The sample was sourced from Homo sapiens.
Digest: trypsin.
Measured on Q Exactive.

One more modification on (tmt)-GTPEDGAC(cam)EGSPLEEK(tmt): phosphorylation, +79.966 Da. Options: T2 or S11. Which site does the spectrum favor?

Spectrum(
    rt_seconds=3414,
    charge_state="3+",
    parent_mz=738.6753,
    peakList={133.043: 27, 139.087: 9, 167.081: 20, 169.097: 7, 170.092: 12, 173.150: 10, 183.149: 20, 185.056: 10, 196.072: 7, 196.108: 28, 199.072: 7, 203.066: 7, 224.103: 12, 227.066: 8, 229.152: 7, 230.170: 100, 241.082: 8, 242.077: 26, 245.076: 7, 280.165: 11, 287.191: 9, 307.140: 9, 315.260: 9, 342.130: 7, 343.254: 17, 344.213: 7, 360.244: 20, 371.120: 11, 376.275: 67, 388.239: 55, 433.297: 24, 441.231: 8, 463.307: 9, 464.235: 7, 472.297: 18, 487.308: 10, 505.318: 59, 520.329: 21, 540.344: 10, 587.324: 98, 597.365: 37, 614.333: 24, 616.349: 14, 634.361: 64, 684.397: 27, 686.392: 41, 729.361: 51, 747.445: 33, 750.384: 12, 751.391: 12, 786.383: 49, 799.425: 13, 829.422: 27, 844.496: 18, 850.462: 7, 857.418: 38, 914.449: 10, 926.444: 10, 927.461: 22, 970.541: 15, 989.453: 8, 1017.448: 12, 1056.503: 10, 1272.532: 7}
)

(tmt)-GTPEDGAC(cam)EGS(ph)PLEEK(tmt), with S11 as the site. b2 at 388.239, b5 at 729.361 and b6 at 786.383: consistent with S11, not with T2.

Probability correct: 99%
Annotation: y1 at 376.28, y2 at 505.32, y3 at 634.36, y4 at 747.45, y5 at 844.50, b1 at 287.19, b2 at 388.24, b4 at 614.33, b5 at 729.36, b6 at 786.38, b7 at 857.42, b8 at 1017.45, y2-H2O at 487.31, y3-H2O at 616.35, y7-H3PO4 at 970.54, b11-H3PO4 at 1272.53, a2 at 360.24, a7 at 829.42, a8 at 989.45, internal PED at 342.13, imm C(cam) at 133.04, cleaved tag at 230.17